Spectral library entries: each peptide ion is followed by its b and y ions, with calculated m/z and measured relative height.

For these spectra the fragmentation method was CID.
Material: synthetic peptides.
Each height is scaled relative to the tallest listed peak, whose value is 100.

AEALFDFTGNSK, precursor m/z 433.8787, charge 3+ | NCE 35
147.113:8.2(y(1)) 174.598:2.0(y(3)(2+))
201.087:59.2(b(2)) 203.108:2.0(y(4)(2+))
234.145:10.2(y(2)) 253.632:22.4(y(5)(2+))
272.124:12.2(b(3)) 327.166:36.7(y(6)(2+))
348.188:14.3(y(3)) 384.680:18.4(y(7)(2+))
385.208:32.6(b(4)) 405.209:100.0(y(4))
458.214:6.1(y(8)(2+)) 506.257:91.8(y(5))
514.756:2.0(y(9)(2+)) 532.277:42.8(b(5))
550.275:34.7(y(10)(2+)) 614.796:2.0(y(11)(2+))
647.304:63.3(b(6)) 653.325:12.2(y(6))
768.352:4.1(y(7)) 794.372:20.4(b(7))

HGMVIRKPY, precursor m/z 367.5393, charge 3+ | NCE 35
163.568:1.3(b(3)(2+)) 182.081:9.1(y(1))
195.088:10.4(b(2)) 279.134:18.2(y(2))
326.128:18.2(b(3)) 338.711:6.5(y(5)(2+))
347.694:11.7(b(6)(2+)) 388.245:9.1(y(6)(2+))
407.229:6.5(y(3)) 411.742:52.0(b(7)(2+))
425.197:23.4(b(4)) 453.765:9.1(y(7)(2+))
460.268:24.7(b(8)(2+)) 482.276:100.0(y(8)(2+))
538.281:2.6(b(5)) 563.330:6.5(y(4))
676.414:5.2(y(5)) 775.482:2.6(y(6))

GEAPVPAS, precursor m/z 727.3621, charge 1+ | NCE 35
258.108:3.0(b(3)) 274.140:56.0(y(3))
355.161:4.0(b(4)) 454.230:100.0(b(5))
470.261:80.0(y(5)) 541.298:21.0(y(6))
551.282:3.0(b(6)) 622.320:79.0(b(7))

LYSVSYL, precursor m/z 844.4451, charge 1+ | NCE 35
277.155:9.5(b(2)) 295.165:6.3(y(2))
364.187:11.1(b(3)) 382.197:9.5(y(3))
463.255:15.9(b(4)) 481.266:12.7(y(4))
550.287:33.3(b(5)) 568.298:27.0(y(5))
713.350:100.0(b(6)) 731.361:12.7(y(6))

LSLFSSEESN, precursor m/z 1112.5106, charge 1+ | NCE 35
461.276:4.0(b(4)) 478.178:2.0(y(4))
548.308:10.0(b(5)) 565.210:13.0(y(5))
635.340:12.0(b(6)) 652.242:39.0(y(6))
764.383:35.0(b(7)) 799.310:52.0(y(7))
893.425:84.0(b(8)) 912.395:48.0(y(8))
980.457:100.0(b(9)) 999.427:4.0(y(9))

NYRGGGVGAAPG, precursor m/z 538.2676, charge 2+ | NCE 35
173.092:26.0(y(2)) 244.129:6.0(y(3))
372.188:1.0(y(5)) 416.707:4.0(b(9)(2+))
434.215:2.0(b(3)) 452.225:17.0(b(10)(2+))
471.256:1.0(y(6)) 500.752:8.0(b(11)(2+))
704.347:5.0(b(7)) 761.369:1.0(b(8))
798.422:1.0(y(10)) 832.406:14.0(b(9))
903.443:100.0(b(10))

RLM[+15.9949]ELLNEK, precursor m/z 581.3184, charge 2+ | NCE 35
276.155:20.0(y(2)) 373.208:30.0(y(6)(2+))
390.198:30.0(y(3)) 503.282:20.0(y(4))
508.266:30.0(b(8)(2+)) 546.270:40.0(b(4))
616.366:40.0(y(5)) 659.354:40.0(b(5))
772.439:100.0(b(6)) 886.482:60.0(b(7))
1015.524:80.0(b(8))

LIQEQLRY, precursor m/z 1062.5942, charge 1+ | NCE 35
338.182:7.0(y(2)) 355.234:8.0(b(3))
451.266:8.0(y(3)) 484.277:13.0(b(4))
579.325:63.0(y(4)) 612.335:22.0(b(5))
708.367:16.0(y(5)) 725.419:21.0(b(6))
836.426:12.0(y(6)) 881.520:100.0(b(7))
949.510:7.0(y(7))

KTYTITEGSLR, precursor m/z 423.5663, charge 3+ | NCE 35
175.119:11.0(y(1)) 216.632:2.0(y(4)(2+))
230.150:2.0(b(2)) 281.153:13.0(y(5)(2+))
288.203:6.0(y(2)) 304.176:10.0(b(5)(2+))
331.677:99.0(y(6)(2+)) 354.700:72.0(b(6)(2+))
375.235:13.0(y(3)) 388.219:3.0(y(7)(2+))
393.213:3.0(b(3)) 432.257:100.0(y(4))
438.743:4.0(y(8)(2+)) 447.732:10.0(b(8)(2+))
491.248:3.0(b(9)(2+)) 494.261:17.0(b(4))
520.275:2.0(y(9)(2+)) 547.790:2.0(b(10)(2+))
561.299:52.0(y(5)) 570.798:1.0(y(10)(2+))
607.345:80.0(b(5)) 662.347:25.0(y(6))
708.393:17.0(b(6))

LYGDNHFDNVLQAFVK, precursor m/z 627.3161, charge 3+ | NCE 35
277.155:5.0(b(2)) 353.218:1.0(y(6)(2+))
449.203:1.0(b(4)) 464.287:2.0(y(4))
481.704:1.0(b(8)(2+)) 538.725:2.0(b(9)(2+))
588.259:10.0(b(10)(2+)) 592.345:7.0(y(5))
644.801:1.0(b(11)(2+)) 705.429:15.0(y(6))
708.831:1.0(b(12)(2+)) 716.373:3.0(y(12)(2+))
773.886:2.0(y(13)(2+)) 802.397:100.0(y(14)(2+))
804.498:3.0(y(7)) 817.884:1.0(b(14)(2+))
867.418:2.0(b(15)(2+)) 883.928:21.0(y(15)(2+))
918.541:1.0(y(8)) 1175.512:2.0(b(10))

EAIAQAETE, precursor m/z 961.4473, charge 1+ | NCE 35
314.171:1.0(b(3)) 385.208:9.0(b(4))
449.188:3.0(y(4)) 513.267:26.0(b(5))
577.246:25.0(y(5)) 584.304:33.0(b(6))
648.284:41.0(y(6)) 713.346:90.0(b(7))
761.368:25.0(y(7)) 814.394:100.0(b(8))

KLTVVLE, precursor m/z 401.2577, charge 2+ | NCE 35
148.060:39.0(y(1)) 242.186:4.0(b(2))
261.145:46.0(y(2)) 327.731:9.0(b(6)(2+))
343.234:6.0(b(3)) 360.213:12.0(y(3))
442.302:17.0(b(4)) 459.281:5.0(y(4))
541.371:62.0(b(5)) 560.329:5.0(y(5))
654.455:100.0(b(6))

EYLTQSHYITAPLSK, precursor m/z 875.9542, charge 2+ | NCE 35
293.113:2.0(b(2)) 347.229:1.0(y(3))
406.197:3.0(b(3)) 444.282:100.0(y(4))
507.245:3.0(b(4)) 515.319:17.0(y(5))
568.275:1.0(b(9)(2+)) 616.366:42.0(y(6))
618.798:2.0(b(10)(2+)) 622.835:2.0(y(11)(2+))
635.304:5.0(b(5)) 673.359:37.0(y(12)(2+))
702.843:3.0(b(12)(2+)) 722.336:2.0(b(6))
729.451:50.0(y(7)) 802.901:4.0(b(14)(2+))
811.433:23.0(y(14)(2+)) 859.394:36.0(b(7))
892.514:27.0(y(8)) 1022.458:24.0(b(8))
1029.573:31.0(y(9)) 1116.605:42.0(y(10))
1135.542:26.0(b(9)) 1236.589:12.0(b(10))
1244.663:15.0(y(11)) 1307.627:58.0(b(11))
1345.711:14.0(y(12)) 1458.795:3.0(y(13))
1517.763:7.0(b(13))